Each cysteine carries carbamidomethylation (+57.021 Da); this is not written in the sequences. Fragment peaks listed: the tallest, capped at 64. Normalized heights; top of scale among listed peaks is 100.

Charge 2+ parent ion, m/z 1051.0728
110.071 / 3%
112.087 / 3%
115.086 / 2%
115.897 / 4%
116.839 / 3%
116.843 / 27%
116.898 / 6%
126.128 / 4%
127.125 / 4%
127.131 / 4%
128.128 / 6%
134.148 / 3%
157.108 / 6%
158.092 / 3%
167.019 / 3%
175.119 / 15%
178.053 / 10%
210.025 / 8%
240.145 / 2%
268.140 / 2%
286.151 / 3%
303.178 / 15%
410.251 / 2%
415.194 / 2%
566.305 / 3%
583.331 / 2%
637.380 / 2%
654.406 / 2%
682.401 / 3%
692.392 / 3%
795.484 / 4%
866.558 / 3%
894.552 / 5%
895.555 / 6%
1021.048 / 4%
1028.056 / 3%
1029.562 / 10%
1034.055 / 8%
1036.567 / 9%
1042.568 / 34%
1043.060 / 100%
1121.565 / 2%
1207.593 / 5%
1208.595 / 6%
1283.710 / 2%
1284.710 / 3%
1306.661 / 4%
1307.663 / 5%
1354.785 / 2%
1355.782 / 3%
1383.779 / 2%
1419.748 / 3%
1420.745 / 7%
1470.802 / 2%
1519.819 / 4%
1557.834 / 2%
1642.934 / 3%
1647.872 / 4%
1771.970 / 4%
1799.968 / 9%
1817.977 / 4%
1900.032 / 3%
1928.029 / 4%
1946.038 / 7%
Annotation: 175.119 y1, 303.178 y3, 1207.593 y12, 1306.661 y13, 1419.748 y14, 583.331 b5, 682.401 b6, 795.484 b7, 894.552 b8, 1283.710 b12, 157.108 y1-H2O, 158.092 y1-NH3, 286.151 y3-NH3, 415.194 y4-NH3, 268.140 b2-NH3, 566.305 b5-NH3, 654.406 a6, 866.558 a8, 1042.568 parent-NH3++, 112.087 imm. R-NH3, 895.555 b8 iso1, 1208.595 y12 iso1, 1307.663 y13 iso1
Call: RQGIQVLVSTSNVSSLEGAR, high, 90%
PTMs: none
Formula: C87H153N29O31
Calculated monoisotopic mass: 2100.1287 Da
Precursor error: +1.1 ppm
Share of listed intensity explained: 32%
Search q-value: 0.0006
From protein: Fatty acid synthase (Fasn, P19096)
Residues: 1927-1946
Taxon: Mus musculus

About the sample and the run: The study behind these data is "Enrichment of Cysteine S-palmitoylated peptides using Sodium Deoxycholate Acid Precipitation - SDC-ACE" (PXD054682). Species in the dataset: Acyrthosiphon pisum and Mus musculus. The sample was digested using trypsin. Precursors were fragmented using HCD.